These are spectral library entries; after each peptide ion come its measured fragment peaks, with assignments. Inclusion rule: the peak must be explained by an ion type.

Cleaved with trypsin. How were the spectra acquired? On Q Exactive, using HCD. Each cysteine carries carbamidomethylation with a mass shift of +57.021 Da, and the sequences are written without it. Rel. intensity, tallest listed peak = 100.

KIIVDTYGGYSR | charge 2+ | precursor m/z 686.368
101.108[10] [a1]
136.076[23] [Imm-Y]
175.119[47] [y1]
214.191[9] [a2]
224.175[8] [b2-H2O]
225.159[7] [b2-NH3]
242.185[21] [b2]
337.259[19] [b3-H2O]
355.269[11] [b3]
454.336[8] [b4]
539.254[18] [y5]
702.318[17] [y6]
803.360[31] [y7]
918.397[44] [y8]
1017.455[68] [y9]
1130.546[100] [y10]
1243.618[16] [y11]
Estimated confidence: almost certain